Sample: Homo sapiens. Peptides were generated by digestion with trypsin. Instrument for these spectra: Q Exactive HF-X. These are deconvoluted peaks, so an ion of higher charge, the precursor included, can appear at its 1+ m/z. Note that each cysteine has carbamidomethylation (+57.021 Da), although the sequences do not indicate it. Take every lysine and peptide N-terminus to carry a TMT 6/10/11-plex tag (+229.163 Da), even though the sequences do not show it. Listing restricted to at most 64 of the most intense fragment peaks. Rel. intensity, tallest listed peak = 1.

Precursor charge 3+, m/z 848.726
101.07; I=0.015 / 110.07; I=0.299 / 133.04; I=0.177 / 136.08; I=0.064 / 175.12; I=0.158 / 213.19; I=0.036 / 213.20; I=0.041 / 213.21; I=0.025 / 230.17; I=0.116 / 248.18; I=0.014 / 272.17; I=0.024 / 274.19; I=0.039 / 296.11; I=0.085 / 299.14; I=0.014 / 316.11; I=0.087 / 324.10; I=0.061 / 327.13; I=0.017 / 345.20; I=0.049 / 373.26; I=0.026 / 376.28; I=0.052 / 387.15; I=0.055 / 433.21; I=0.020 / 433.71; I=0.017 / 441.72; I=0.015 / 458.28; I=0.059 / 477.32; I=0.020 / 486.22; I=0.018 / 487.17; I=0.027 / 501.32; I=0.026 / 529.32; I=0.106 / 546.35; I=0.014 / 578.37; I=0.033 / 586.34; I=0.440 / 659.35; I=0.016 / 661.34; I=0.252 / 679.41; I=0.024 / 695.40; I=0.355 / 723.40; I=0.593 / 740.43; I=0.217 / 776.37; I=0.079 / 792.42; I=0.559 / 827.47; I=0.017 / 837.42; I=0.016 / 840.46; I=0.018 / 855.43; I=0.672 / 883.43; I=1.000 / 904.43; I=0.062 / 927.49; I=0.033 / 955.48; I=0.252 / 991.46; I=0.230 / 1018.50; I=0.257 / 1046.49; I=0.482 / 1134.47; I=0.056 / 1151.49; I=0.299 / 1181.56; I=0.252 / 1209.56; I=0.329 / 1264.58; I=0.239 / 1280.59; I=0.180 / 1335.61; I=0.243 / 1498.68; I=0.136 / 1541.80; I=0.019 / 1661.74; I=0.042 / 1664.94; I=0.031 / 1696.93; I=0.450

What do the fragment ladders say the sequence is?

The neutral mass of the precursor (m/z 848.726, 3+) is 2543.156 Da.

y-ion ladder, read starting at the C-terminus, from H2O plus a proton (19.018):
y1 175.12: +156.10 = R
y2 274.19: +99.07 = V
y3 373.26: +99.07 = V
y4 501.32: +128.06 = Q
y5 661.34: +160.02 = C(+57.02)
y6 776.37: +115.03 = D
y7 904.43: +128.06 = Q
y8 991.46: +87.03 = S
y9 1151.49: +160.03 = C(+57.02)
y10 1264.58: +113.09 = L/I
y11 1335.61: +71.03 = A
y12 1498.68: +163.07 = Y
y13 1661.74: +163.06 = Y
What remains between the final y ion and the whole peptide (MH+)? 882.42 = a gap (residues unknown)

The b series is read from the N-terminus and starts from a proton (1.007):
b1 345.20: +344.19 = D with the terminal +229.16
b2 458.28: +113.08 = L/I
b3 529.32: +71.04 = A
b4 586.34: +57.02 = G
b5 723.40: +137.06 = H
b6 883.43: +160.03 = C(+57.02)
b7 1046.49: +163.06 = Y
b8 1209.56: +163.07 = Y
b9 1280.59: +71.03 = A

Matched peptide: DLAGHCYYALCSQDCQVVR. Calculated mass: 2543.156 Da. These steps cannot tell L from I.

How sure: confident, 99%
Labelled peaks:
* 883.43 = b6
* 855.43 = a6
* 723.40 = b5
* 1046.49 = b7
* 586.34 = b4
* 695.40 = a5
* 1209.56 = b8
* 110.07 = imm. H
* 1151.49 = y9
* 1018.50 = a7
* 661.34 = y5
* 1181.56 = a8
* 1335.61 = y11
* 1264.58 = y10
* 991.46 = y8
* 1280.59 = b9
* 133.04 = imm. C(cam)
* 175.12 = y1
* 1498.68 = y12
* 230.17 = tag ion
* 529.32 = b3
* 296.11 = internal CY-CO
* 776.37 = y6
* 136.08 = imm. Y
* 904.43 = y7
* 324.10 = internal CY
* 458.28 = b2
* 1134.47 = y9-NH3
* 345.20 = b1
* 1661.74 = y13
* 274.19 = y2
* 487.17 = internal CYY
* 501.32 = y4
* 373.26 = y3
* 433.21 = b6-H2O++
* 327.13 = internal YY
* 101.07 = imm. Q
* 299.14 = internal YY-CO